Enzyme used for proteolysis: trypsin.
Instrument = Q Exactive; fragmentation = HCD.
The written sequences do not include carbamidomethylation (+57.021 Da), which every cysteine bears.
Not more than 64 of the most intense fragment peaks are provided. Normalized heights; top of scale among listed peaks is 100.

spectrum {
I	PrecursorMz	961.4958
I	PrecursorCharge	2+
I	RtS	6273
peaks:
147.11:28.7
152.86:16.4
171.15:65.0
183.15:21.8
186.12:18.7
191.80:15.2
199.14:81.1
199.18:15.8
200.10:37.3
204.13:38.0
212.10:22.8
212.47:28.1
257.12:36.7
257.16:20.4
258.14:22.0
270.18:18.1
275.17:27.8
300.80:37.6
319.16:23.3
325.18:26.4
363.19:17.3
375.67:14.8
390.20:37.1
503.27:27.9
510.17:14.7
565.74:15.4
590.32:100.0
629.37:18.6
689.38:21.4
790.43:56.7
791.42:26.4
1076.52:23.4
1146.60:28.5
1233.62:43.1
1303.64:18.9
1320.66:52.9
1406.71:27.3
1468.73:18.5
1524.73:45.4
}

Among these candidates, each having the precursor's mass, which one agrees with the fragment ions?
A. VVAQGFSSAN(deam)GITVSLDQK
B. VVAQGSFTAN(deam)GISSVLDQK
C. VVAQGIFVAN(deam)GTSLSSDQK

A fits best.

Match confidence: 90%
Fragment assignments:
* 147.11 = y1
* 275.17 = y2
* 390.20 = y3
* 503.27 = y4
* 590.32 = y5
* 689.38 = y6
* 790.43 = y7
* 1146.60 = y11
* 1320.66 = y13
* 1524.73 = y15
* 199.14 = b2
* 270.18 = b3
* 1233.62 = b13
* 257.16 = y2-H2O
* 258.14 = y2-NH3
* 1303.64 = y13-NH3
* 171.15 = a2
* 200.10 = internal-AQ
* 257.12 = internal-AQG